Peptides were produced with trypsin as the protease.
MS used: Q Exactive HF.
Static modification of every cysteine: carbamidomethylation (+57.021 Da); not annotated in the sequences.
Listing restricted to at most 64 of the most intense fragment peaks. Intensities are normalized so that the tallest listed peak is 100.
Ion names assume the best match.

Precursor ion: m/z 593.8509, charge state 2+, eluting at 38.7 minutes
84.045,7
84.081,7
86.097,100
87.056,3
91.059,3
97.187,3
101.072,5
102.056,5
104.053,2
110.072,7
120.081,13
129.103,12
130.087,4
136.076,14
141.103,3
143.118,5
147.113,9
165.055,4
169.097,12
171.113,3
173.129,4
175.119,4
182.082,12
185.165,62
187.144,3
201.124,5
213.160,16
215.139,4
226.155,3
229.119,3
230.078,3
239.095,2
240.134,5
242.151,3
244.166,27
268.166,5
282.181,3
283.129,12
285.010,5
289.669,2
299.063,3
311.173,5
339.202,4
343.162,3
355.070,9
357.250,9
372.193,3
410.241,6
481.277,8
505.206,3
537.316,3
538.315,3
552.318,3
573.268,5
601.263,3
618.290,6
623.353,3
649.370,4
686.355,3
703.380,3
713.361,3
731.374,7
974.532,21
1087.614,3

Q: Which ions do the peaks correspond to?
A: 147.113 [y1+ +K]; 244.166 [y2+ +P]; 357.250 [y3+ +L]; 974.532 [y9+]; 1087.614 [y10+ +L]; 213.160 [b2+ +VL]; 129.103 [y1-H2O+]; 130.087 [y1-NH3+]; 226.155 [y2-H2O+]; 185.165 [a2+]; 143.118 [LG-CO internal]; 171.113 [LG internal]; 230.078 [GGD internal]; 343.162 [LGGD internal]; 84.045 [Imm-Q-NH3]; 84.081 [Imm-K-NH3]; 86.097 [Imm-L/I]; 101.072 [Imm-Q]; 120.081 [Imm-F]

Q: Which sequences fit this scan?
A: VLGGDQFLLPK, probability 99%